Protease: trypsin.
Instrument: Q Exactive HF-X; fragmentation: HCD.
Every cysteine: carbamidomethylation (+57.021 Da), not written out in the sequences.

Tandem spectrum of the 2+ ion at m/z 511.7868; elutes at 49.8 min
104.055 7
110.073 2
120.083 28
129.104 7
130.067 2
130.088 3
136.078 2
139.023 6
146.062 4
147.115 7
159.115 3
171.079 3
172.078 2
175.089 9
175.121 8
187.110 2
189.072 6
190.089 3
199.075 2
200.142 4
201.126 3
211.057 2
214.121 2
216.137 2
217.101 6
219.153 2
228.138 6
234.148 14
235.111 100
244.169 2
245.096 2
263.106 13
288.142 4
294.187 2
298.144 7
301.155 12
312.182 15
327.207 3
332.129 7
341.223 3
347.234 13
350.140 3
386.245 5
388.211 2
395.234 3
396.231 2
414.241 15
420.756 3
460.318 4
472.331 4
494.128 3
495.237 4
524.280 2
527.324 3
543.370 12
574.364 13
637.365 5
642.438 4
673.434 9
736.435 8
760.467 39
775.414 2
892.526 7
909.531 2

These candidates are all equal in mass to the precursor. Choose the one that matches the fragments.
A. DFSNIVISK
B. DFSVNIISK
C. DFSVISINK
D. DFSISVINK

Answer B: DFSVNIISK. Matched ions (b and y): 7 for A, 9 for B, 6 for C and 5 for D.

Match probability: 99%
Explained peaks:
* 235.111 = a2
* 760.467 = y7
* 120.083 = Imm-F
* 414.241 = internal-SVNI
* 234.148 = y2
* 574.364 = y5
* 347.234 = y3
* 263.106 = b2
* 301.155 = internal-SVN
* 673.434 = y6
* 332.129 = b3-H2O
* 129.104 = y1-H2O
* 147.115 = y1
* 228.138 = internal-NI
* 460.318 = y4
* 200.142 = internal-NI-CO
* 130.088 = y1-NH3
* 350.140 = b3
* 327.207 = internal-VNI
* 159.115 = internal-SV-CO
* 341.223 = internal-NII
* 201.126 = internal-IS
* 214.121 = internal-VN
* 216.137 = y2-H2O
* 187.110 = internal-SV
* 245.096 = b2-H2O
Likely co-fragmented peptide: MGVVLETFK (2+, m/z 512.29): b2 189.072, b3 288.142, y2 294.187, y3 395.234, y4 524.280, y5 637.365, y6 736.435, y8 892.526